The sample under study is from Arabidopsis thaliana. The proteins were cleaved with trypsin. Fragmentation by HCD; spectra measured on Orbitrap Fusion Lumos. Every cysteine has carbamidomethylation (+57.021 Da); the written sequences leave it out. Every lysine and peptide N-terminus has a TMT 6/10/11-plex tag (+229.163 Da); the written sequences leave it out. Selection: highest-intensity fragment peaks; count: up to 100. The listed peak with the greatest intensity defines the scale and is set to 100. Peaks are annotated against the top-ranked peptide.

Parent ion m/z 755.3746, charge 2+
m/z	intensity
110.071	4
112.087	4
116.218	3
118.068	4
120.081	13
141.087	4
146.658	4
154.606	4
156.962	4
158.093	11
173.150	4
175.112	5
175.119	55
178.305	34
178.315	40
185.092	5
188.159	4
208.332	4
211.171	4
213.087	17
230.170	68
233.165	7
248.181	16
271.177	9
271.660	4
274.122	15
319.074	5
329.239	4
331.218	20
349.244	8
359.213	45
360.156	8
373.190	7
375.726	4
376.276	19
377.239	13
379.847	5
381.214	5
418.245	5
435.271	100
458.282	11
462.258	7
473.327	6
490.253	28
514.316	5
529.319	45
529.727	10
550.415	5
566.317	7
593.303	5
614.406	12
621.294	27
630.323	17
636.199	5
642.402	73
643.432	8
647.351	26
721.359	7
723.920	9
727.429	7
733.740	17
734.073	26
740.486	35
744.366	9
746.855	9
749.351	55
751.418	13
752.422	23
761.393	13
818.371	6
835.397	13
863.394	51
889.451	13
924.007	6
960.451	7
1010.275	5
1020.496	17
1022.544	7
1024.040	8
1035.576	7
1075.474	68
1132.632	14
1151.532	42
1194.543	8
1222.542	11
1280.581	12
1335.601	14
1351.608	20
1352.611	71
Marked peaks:
  175.119 y1+
  435.271 y3+
  647.351 y5+
  761.393 y6+
  889.451 y7+
  1020.496 y8+
  1151.532 y9+
  359.213 b1+
  490.253 b2+
  621.294 b3+
  749.351 b4+
  863.394 b5+
  960.451 b6+
  1075.474 b7+
  1222.542 b8+
  158.093 y1-NH3+
  271.177 y2-NH3+
  418.245 y3-NH3+
  630.323 y5-NH3+
  744.366 y6-NH3+
  331.218 a1+
  462.258 a2+
  593.303 a3+
  721.359 a4+
  835.397 a5+
  1194.543 a8+
  746.855 p-NH3++
  185.092 internal PD-CO
  213.087 internal PD
  360.156 internal PDF
  112.087 Imm-R-NH3
  120.081 Imm-F
  230.170 intact tag
Suggested sequence: EMMQNPDFLR 0.99
PTMs: only the fixed ones
Chemical formula: C62[13C]4H105N16[15N]O19S2
Theoretical neutral mass: 1508.7319 Da
Precursor error: +1.8 ppm
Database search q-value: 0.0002
Neutral mass: 1508.735 Da
Order not shown by the fragments: none